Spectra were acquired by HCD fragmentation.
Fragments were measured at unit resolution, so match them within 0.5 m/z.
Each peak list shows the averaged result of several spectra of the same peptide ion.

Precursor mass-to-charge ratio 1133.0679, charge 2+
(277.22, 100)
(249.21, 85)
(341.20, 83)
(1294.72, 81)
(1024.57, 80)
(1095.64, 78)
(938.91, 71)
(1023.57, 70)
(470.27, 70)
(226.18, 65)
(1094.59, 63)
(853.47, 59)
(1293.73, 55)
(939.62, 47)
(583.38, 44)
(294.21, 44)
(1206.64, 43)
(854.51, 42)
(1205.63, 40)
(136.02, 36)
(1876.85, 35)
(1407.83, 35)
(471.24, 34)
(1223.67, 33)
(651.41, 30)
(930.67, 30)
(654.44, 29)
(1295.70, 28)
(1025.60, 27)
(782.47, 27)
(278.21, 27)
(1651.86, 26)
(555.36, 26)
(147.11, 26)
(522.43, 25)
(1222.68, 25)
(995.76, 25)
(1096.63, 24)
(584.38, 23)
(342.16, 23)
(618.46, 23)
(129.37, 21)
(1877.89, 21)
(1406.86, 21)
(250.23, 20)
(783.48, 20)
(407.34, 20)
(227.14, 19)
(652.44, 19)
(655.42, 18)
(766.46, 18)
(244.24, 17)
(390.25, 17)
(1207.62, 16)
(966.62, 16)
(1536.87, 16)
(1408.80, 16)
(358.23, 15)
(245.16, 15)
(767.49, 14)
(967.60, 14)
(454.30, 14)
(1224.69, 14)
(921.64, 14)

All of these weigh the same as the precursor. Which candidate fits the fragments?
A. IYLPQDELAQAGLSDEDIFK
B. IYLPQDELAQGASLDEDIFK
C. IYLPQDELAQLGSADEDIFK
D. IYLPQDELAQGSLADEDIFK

A - IYLPQDELAQAGLSDEDIFK. Looking at matched b and y ions, we get 16 for A, 14 for B, 13 for C and 13 for D.

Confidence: secure
Identified fragments:
136.02	imm(Y)
147.11	y1
249.21	a2
277.22	b2
294.21	y2
390.25	b3
407.34	y3
522.43	y4
651.41	y5
766.46	y6
853.47	y7
938.91	y17(2+)
966.62	y8
1023.57	y9
1094.59	y10
1205.63	y11-NH3
1222.68	y11
1293.73	y12
1406.86	y13